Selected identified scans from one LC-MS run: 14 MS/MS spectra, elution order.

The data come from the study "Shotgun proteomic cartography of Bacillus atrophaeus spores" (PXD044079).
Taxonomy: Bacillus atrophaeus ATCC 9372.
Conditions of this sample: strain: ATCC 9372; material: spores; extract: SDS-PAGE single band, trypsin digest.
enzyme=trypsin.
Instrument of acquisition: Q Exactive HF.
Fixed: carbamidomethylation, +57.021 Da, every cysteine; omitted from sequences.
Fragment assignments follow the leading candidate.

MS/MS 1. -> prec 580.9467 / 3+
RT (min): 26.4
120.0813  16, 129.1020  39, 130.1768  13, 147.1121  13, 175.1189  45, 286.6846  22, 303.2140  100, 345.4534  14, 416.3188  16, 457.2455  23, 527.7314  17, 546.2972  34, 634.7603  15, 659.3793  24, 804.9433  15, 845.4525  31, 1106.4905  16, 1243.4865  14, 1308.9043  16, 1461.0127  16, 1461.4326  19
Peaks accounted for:
175.1189,y1
303.2140,y2
546.2972,y4
659.3793,y5
845.4525,y6
Possible identities:
1. STSHSVHCWLQDKR, good
Elemental formula: C73H113N25O23S
Species: Bacillus atrophaeus

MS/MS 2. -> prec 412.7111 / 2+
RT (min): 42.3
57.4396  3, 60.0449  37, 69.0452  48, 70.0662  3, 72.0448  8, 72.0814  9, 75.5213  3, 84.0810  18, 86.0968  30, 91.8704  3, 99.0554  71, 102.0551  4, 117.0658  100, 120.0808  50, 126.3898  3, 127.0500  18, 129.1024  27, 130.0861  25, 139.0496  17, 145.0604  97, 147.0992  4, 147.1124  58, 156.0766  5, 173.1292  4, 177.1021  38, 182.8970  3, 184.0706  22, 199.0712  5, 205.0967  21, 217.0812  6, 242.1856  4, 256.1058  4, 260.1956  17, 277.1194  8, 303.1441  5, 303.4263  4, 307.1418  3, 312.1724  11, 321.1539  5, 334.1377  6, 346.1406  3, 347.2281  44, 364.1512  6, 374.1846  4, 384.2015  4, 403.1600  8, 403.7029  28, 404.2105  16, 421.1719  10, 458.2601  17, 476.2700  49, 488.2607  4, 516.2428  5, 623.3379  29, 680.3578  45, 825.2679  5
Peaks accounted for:
147.1124,y1
260.1956,y2
347.2281,y3
476.2700,y4
623.3379,y5
312.1724,y5(2+)
680.3578,y6
384.2015,y7(2+)
145.0604,b2
129.1024,y1-18
130.0861,y1-17
242.1856,y2-18
458.2601,y4-18
127.0500,b2-18
184.0706,b3-18
117.0658,a2
403.7029,precursor-18(2+)
177.1021,int(GF-28)
199.0712,int(ES-18)
205.0967,int(GF)
217.0812,int(ES)
277.1194,int(FE)
334.1377,int(GFE)
346.1406,int(FES-18)
364.1512,int(FES)
421.1719,int(SGFE)
60.0449,immonium S
84.0810,immonium K-17
86.0968,immonium L/I
102.0551,immonium E
120.0808,immonium F
Possible identities:
1. GSGFESLK, firm
Elemental formula: C36H57N9O13
Species: Bacillus atrophaeus

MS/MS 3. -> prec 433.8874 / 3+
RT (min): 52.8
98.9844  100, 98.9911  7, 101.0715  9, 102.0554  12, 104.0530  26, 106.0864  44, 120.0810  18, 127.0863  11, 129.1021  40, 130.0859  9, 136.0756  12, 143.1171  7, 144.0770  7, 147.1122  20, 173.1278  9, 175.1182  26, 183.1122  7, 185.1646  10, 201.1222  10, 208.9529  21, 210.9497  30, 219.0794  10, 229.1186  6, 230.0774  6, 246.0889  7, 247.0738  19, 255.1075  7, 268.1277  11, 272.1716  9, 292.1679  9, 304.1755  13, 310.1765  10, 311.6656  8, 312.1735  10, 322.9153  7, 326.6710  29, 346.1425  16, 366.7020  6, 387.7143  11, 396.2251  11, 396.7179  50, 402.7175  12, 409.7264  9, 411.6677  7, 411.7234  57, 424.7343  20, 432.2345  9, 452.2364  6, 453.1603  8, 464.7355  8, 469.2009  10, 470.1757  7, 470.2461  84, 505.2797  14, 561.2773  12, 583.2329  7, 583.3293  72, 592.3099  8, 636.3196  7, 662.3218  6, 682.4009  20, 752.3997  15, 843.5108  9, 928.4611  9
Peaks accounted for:
175.1182,y1
312.1735,y2
470.2461,y4
583.3293,y5
292.1679,y5(2+)
682.4009,y6
928.4611,y8
464.7355,y8(2+)
452.2364,y4-18
255.1075,b3-18
469.2009,b5-18
144.0770,a2
346.1425,int(VDM)
104.0530,immonium M
Possible identities:
1. NGTVDMVIGTHR, firm
Elemental formula: C53H90N18O18S
Species: Bacillus atrophaeus

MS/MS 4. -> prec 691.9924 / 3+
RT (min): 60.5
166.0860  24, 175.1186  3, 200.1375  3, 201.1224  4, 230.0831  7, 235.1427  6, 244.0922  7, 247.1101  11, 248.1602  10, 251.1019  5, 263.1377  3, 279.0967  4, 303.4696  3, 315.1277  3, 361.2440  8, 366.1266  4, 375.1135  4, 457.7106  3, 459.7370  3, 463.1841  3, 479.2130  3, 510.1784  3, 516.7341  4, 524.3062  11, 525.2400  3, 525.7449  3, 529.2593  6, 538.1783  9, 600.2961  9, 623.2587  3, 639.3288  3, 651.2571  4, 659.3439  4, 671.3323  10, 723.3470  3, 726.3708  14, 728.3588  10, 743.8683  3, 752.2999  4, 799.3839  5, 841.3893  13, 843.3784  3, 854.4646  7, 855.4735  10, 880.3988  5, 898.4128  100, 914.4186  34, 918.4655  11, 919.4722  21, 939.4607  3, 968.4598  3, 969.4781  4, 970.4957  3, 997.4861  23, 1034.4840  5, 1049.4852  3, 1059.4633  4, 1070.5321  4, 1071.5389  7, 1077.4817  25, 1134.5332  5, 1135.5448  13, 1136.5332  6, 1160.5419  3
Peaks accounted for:
248.1602,y2
361.2440,y3
524.3062,y4
639.3288,y5
726.3708,y6
841.3893,y7
898.4128,y8
997.4861,y9
1160.5419,y10
200.1375,b2
529.2593,b5
600.2961,b6
671.3323,b7
728.3588,b8
799.3839,b9
914.4186,b10
457.7106,b10(2+)
1077.4817,b11
880.3988,y8-18
1059.4633,b11-18
1049.4852,a11
235.1427,int(YV-28)
244.0922,int(GAD)
251.1019,int(DY-28)
263.1377,int(YV)
279.0967,int(DY)
315.1277,int(AGAD)
366.1266,int(SDY)
375.1135,int(GDSD)
479.2130,int(SDYI)
Possible identities:
1. AKEAEAAGADYVGDSDYITK, firm
Elemental formula: C89H136N22O35
Species: Bacillus atrophaeus

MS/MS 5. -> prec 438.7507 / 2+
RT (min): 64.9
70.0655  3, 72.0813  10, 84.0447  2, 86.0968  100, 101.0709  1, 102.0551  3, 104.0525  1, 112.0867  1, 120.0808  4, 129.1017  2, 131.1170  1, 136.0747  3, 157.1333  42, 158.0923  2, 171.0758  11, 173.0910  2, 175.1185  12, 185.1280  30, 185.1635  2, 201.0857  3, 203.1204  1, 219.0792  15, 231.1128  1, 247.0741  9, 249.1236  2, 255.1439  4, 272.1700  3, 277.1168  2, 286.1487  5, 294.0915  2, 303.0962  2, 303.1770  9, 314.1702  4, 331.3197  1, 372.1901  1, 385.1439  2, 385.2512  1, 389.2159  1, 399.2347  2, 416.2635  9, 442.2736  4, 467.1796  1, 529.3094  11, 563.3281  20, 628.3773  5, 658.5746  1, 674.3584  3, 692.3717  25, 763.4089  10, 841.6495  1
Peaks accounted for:
175.1185,y1
303.1770,y2
416.2635,y3
563.3281,y4
692.3717,y5
763.4089,y6
185.1280,b2
314.1702,b3
158.0923,y1-17
286.1487,y2-17
399.2347,y3-17
674.3584,y5-18
157.1333,a2
173.0910,int(AE-28)
201.0857,int(AE)
249.1236,int(EF-28)
277.1168,int(EF)
389.2159,int(FLQ)
84.0447,immonium E-18
86.0968,immonium L/I
101.0709,immonium Q
102.0551,immonium E
112.0867,immonium R-17
120.0808,immonium F
Possible identities:
1. LAEFLQR, firm
Elemental formula: C40H65N11O11
Species: Bacillus atrophaeus

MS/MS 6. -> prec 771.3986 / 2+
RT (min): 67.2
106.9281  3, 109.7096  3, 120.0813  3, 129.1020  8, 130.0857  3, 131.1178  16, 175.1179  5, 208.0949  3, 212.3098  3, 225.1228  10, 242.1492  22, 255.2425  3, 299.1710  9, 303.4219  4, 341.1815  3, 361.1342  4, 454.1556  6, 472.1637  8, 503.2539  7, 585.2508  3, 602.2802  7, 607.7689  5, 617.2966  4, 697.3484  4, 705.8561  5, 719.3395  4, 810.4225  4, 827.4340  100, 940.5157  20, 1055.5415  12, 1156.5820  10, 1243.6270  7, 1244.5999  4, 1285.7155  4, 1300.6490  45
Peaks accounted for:
175.1179,y1
503.2539,y5
617.2966,y6
827.4340,y8
940.5157,y9
1055.5415,y10
1156.5820,y11
1243.6270,y12
1300.6490,y13
242.1492,b2
299.1710,b3
602.2802,b6
705.8561,y14-18(2+)
225.1228,b2-17
585.2508,b6-17
697.3484,b7-18
361.1342,int(GSTD)
Possible identities:
1. LQGSTDIPLNAAGER, firm
Elemental formula: C64H108N20O24
Species: Bacillus atrophaeus

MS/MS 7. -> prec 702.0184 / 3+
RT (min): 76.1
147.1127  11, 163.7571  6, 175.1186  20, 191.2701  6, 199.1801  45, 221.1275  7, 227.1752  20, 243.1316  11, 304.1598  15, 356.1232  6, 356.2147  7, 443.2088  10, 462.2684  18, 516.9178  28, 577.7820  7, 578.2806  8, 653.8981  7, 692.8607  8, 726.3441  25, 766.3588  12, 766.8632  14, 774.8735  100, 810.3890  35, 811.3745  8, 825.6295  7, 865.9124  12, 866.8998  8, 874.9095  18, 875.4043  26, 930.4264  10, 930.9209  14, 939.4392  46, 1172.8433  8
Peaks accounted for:
175.1186,y1
304.1598,y2
577.7820,y9(2+)
726.3441,y12(2+)
774.8735,y13(2+)
810.3890,y14(2+)
874.9095,y15(2+)
939.4392,y16(2+)
227.1752,b2
356.2147,b3
766.3588,y13-17(2+)
865.9124,y15-18(2+)
930.4264,y16-18(2+)
930.9209,y16-17(2+)
199.1801,a2
243.1316,int(LE)
443.2088,int(LEEA)
578.2806,y9(2+) 13C
766.8632,y13-17(2+) 13C
875.4043,y15(2+) 13C
Possible identities:
1. ILEEAPPAEFYASPREER, good
Elemental formula: C94H142N24O31
Species: Bacillus atrophaeus

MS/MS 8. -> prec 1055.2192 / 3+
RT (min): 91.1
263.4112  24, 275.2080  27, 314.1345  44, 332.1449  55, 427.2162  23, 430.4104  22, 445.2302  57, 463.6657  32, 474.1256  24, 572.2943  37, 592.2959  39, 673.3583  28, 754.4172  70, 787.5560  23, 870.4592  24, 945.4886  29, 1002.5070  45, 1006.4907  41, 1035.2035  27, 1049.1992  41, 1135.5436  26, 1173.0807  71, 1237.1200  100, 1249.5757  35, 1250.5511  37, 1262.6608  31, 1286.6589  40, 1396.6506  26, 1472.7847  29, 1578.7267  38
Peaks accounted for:
275.2080,y2
754.4172,y6
1006.4907,y8
1249.5757,y10
1578.7267,y13
1173.0807,y20(2+)
1237.1200,y21(2+)
1286.6589,y22(2+)
332.1449,b3
445.2302,b4
592.2959,b5
1262.6608,b11
1472.7847,b13
314.1345,b3-18
427.2162,b4-18
673.3583,b6-18
572.2943,b10-18(2+)
1049.1992,precursor-18(3+)
Possible identities:
1. TTELFVKNEVTPLIESIDQHDHENVKK, good
Elemental formula: C139H223N37O47
Species: Bacillus atrophaeus

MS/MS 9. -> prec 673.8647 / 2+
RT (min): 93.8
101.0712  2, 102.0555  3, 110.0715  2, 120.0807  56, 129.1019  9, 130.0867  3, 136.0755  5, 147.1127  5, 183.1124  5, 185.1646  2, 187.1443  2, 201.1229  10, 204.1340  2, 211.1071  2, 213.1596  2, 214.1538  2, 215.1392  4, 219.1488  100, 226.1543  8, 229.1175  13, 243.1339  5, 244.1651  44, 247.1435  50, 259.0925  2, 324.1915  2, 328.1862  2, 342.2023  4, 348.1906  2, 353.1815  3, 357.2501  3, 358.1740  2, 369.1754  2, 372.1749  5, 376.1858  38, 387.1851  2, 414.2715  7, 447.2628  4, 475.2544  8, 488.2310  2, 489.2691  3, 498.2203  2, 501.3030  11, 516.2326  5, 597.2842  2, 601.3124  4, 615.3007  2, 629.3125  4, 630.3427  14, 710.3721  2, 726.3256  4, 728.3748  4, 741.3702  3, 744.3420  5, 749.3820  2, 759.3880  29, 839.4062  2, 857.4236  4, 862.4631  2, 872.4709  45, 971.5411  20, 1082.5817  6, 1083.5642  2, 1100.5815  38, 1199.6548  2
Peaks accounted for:
147.1127,y1
244.1651,y2
357.2501,y3
414.2715,y4
501.3030,y5
630.3427,y6
759.3880,y7
872.4709,y8
971.5411,y9
1100.5815,y10
1199.6548,y11
247.1435,b2
376.1858,b3
475.2544,b4
129.1019,y1-18
130.0867,y1-17
226.1543,y2-18
741.3702,y7-18
1082.5817,y10-18
1083.5642,y10-17
358.1740,b3-18
219.1488,a2
348.1906,a3
447.2628,a4
185.1646,int(VL-28)
201.1229,int(VE-28)
211.1071,int(VE-18)
213.1596,int(VL)
215.1392,int(LE-28)
229.1175,int(VE)
243.1339,int(LE)
259.0925,int(EE)
324.1915,int(EVL-18)
328.1862,int(VEV)
342.2023,int(EVL)
372.1749,int(LEE)
387.1851,int(ESGL)
102.0555,immonium E
120.0807,immonium F
Possible identities:
1. FVEVLEESGLPK, firm
Elemental formula: C62H99N13O20
Species: Bacillus atrophaeus

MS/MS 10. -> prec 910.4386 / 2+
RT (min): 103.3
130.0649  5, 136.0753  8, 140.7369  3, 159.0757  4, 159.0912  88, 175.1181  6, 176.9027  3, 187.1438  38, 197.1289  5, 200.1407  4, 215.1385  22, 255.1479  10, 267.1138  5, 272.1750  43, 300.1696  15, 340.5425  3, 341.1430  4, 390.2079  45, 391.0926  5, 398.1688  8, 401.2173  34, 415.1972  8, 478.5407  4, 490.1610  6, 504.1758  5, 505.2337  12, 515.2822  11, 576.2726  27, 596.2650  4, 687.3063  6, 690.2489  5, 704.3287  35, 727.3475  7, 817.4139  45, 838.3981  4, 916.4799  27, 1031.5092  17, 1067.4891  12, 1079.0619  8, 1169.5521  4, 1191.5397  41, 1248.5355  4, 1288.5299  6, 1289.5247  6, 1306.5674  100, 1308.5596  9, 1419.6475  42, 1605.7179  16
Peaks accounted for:
175.1181,y1
390.2079,y4
505.2337,y5
576.2726,y6
704.3287,y7
817.4139,y8
916.4799,y9
1031.5092,y10
1191.5397,y11
1306.5674,y12
1419.6475,y13
1605.7179,y14
215.1385,b2
401.2173,b3
687.3063,y7-17
1289.5247,y12-17
197.1289,b2-18
187.1438,a2
159.0757,int(GT)
272.1750,int(IW-28)
300.1696,int(IW)
391.0926,int(DCD)
415.1972,int(WID)
490.1610,int(DCDV)
504.1758,int(IDCD)
159.0912,immonium W
Possible identities:
1. TIWIDCDVIQADGGTR, firm
Elemental formula: C77H122N22O27S
Species: Bacillus atrophaeus

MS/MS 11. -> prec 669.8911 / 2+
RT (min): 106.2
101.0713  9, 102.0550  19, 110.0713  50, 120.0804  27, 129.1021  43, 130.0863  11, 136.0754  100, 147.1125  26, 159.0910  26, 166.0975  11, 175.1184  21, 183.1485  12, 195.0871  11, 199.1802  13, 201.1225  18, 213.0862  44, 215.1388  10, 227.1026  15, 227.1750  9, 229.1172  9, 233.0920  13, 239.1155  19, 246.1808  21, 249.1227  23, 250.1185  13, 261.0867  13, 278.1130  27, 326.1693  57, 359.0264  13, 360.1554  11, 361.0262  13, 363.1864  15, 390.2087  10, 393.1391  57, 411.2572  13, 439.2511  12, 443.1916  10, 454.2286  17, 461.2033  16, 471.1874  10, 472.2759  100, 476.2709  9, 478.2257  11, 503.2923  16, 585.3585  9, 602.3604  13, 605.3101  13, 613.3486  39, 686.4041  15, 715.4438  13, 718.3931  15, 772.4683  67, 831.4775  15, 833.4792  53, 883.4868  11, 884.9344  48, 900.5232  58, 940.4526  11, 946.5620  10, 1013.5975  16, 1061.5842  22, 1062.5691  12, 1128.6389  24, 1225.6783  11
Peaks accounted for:
175.1184,y1
390.2087,y3
503.2923,y4
602.3604,y5
715.4438,y6
772.4683,y7
900.5232,y8
1013.5975,y9
1128.6389,y10
1225.6783,y11
613.3486,y11(2+)
326.1693,b3
439.2511,b4
883.4868,y8-17
183.1485,a2
411.2572,a4
454.2286,int(PDIQ)
101.0713,immonium Q
Possible identities:
1. IPDIQGLVLQSR, firm
Elemental formula: C59H103N17O18
Species: Bacillus atrophaeus
Apparently also in the isolation window: YNDIFTIPEVK, charge 2, m/z 669.85; its peaks: y1 147.1125, y2 246.1808, b2 278.1130, b3 393.1391, y4 472.2759, y5 585.3585, y6 686.4041, y7 833.4792, y8 946.5620, y9 1061.5842

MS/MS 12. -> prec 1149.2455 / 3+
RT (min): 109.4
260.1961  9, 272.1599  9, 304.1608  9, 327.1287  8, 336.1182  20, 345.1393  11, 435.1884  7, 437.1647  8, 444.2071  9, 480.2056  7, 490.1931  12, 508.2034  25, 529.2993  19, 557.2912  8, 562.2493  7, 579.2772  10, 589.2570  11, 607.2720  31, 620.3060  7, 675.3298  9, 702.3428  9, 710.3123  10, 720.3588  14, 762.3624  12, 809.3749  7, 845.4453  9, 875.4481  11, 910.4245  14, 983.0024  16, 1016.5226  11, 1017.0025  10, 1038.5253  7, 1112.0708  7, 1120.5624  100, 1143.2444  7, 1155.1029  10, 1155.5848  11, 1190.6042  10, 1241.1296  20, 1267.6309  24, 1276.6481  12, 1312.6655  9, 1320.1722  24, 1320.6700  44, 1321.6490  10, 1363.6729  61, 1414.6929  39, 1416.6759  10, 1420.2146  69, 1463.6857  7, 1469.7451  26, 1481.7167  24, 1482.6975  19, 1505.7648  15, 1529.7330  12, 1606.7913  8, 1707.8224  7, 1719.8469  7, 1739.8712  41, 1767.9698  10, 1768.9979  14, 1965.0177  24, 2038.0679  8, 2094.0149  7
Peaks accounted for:
304.1608,y2
710.3123,y5
809.3749,y6
910.4245,y7
1120.5624,y9
1267.6309,y10
1414.6929,y11
1529.7330,y12
1739.8712,y14
1965.0177,y16
983.0024,y16(2+)
2094.0149,y17
1155.1029,y19(2+)
1190.6042,y20(2+)
1241.1296,y21(2+)
1276.6481,y22(2+)
1320.1722,y23(2+)
1363.6729,y24(2+)
1420.2146,y25(2+)
1469.7451,y26(2+)
336.1182,b3
437.1647,b4
508.2034,b5
607.2720,b6
720.3588,b7
1481.7167,b15
1016.5226,b20(2+)
1038.5253,y17-18(2+)
490.1931,b5-18
589.2570,b6-18
702.3428,b7-18
1463.6857,b15-18
480.2056,a5
579.2772,a6
1143.2444,precursor-18(3+)
272.1599,int(TAV)
345.1393,int(GDTA)
620.3060,int(PLDFF)
1320.6700,y23(2+) 13C
Possible identities:
1. YGDTAVLSSATASKEPKPLDFFPLTVNYEER, firm
Elemental formula: C156H237N37O51
Species: Bacillus atrophaeus

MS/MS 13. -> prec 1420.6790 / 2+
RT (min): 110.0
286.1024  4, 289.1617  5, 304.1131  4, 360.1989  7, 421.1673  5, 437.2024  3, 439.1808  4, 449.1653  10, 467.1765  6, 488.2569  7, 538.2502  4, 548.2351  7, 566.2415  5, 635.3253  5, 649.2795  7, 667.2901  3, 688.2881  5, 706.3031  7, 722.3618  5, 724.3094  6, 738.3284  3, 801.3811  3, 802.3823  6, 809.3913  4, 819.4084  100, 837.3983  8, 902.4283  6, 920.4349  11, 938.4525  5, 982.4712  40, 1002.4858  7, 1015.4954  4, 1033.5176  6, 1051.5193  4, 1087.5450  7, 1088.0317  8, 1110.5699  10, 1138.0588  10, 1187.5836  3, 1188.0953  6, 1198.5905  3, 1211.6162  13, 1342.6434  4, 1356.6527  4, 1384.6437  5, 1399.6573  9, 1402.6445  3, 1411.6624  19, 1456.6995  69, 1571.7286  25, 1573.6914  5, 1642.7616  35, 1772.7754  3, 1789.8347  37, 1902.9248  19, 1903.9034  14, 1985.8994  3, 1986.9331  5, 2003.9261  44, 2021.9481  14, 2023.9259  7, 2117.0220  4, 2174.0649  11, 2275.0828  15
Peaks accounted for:
289.1617,y3
360.1989,y4
488.2569,y5
635.3253,y6
722.3618,y7
819.4084,y8
982.4712,y9
1110.5699,y10
1211.6162,y11
1342.6434,y12
1399.6573,y13
1456.6995,y14
1571.7286,y15
1642.7616,y16
1789.8347,y17
1902.9248,y18
2003.9261,y19
1002.4858,y19(2+)
2117.0220,y20
2174.0649,y21
1087.5450,y21(2+)
2275.0828,y22
1138.0588,y22(2+)
1187.5836,y23(2+)
304.1131,b3
467.1765,b4
566.2415,b5
667.2901,b6
724.3094,b7
837.3983,b8
938.4525,b9
1051.5193,b10
1198.5905,b11
1384.6437,b13
2021.9481,b19
802.3823,y8-17
1772.7754,y17-17
1986.9331,y19-17
286.1024,b3-18
449.1653,b4-18
548.2351,b5-18
649.2795,b6-18
706.3031,b7-18
920.4349,b9-18
1033.5176,b10-18
439.1808,a4
538.2502,a5
1411.6624,precursor-18(2+)
437.2024,int(SSYV)
1188.0953,y23(2+) 13C
Possible identities:
1. ESSYVTGITLFADGGMTKYPSFQAGRG, firm
Elemental formula: C126H190N32O41S
Species: Bacillus atrophaeus

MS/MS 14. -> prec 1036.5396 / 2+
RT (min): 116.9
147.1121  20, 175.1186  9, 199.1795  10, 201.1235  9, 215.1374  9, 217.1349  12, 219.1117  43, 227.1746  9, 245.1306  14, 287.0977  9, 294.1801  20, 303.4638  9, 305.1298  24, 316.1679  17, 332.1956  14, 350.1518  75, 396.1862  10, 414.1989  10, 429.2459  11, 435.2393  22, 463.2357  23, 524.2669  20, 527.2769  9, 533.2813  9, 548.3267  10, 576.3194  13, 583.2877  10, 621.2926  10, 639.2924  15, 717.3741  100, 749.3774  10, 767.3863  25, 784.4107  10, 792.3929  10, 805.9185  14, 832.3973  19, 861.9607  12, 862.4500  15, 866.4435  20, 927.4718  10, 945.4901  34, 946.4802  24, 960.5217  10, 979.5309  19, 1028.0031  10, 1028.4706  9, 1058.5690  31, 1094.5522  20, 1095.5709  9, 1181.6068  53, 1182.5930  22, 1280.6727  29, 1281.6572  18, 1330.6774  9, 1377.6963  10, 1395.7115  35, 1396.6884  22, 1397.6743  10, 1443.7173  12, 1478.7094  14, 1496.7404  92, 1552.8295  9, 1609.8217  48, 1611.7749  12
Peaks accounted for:
147.1121,y1
294.1801,y2
524.2669,y4
639.2924,y5
767.3863,y6
979.5309,y8
1094.5522,y9
1181.6068,y10
1280.6727,y11
1395.7115,y12
1496.7404,y13
1609.8217,y14
861.9607,y15(2+)
927.4718,y16(2+)
219.1117,b2
350.1518,b3
463.2357,b4
576.3194,b5
792.3929,b7
621.2926,y5-18
749.3774,y6-18
1377.6963,y12-18
1478.7094,y13-18
435.2393,a4
548.3267,a5
1028.0031,precursor-17(2+)
199.1795,int(LL-28)
215.1374,int(LT)
217.1349,int(ML-28)
227.1746,int(LL)
245.1306,int(ML)
316.1679,int(AML)
Possible identities:
1. FAMLLTDVSDIVKDTEFK, firm
Elemental formula: C94H150N20O30S
Species: Bacillus atrophaeus